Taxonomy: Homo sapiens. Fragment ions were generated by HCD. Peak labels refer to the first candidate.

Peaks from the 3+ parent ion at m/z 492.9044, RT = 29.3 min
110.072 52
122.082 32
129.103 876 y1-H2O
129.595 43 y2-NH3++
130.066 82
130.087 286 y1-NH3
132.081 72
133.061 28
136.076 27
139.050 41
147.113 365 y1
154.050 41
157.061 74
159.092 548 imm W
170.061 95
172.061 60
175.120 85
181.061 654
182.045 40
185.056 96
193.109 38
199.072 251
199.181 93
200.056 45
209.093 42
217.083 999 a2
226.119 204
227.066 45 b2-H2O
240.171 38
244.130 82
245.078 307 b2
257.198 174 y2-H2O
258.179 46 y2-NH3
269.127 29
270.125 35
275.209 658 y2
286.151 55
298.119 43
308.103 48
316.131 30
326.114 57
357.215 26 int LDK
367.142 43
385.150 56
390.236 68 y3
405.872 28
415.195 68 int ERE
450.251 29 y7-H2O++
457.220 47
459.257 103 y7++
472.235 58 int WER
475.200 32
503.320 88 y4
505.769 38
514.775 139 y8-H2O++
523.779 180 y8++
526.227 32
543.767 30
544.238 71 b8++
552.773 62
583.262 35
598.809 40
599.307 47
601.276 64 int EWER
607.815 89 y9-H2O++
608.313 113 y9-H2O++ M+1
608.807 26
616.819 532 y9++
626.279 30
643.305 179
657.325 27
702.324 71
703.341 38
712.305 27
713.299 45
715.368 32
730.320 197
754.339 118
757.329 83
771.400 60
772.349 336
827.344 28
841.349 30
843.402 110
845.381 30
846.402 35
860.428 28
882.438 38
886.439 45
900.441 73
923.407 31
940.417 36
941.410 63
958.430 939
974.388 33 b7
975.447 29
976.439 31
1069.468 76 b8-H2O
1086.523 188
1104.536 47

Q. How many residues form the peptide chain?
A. Number of residues: 11.

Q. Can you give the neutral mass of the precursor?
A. In daltons, 1475.691, from (m/z − 1.00728) × 3.

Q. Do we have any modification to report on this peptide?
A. Modifications to report: none.

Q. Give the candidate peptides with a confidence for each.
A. DEWEREELDKK
Chance of being right: 0.99
Alternatives: none

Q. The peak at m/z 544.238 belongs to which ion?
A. What appears at m/z 544.238 is b8++, namely the first 8 residues (DEWEREEL), charge 2+.

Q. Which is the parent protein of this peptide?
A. Lebercilin (LCA5, Q86VQ0), residues 410 to 420.

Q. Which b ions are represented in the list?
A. b2, b7 and b8.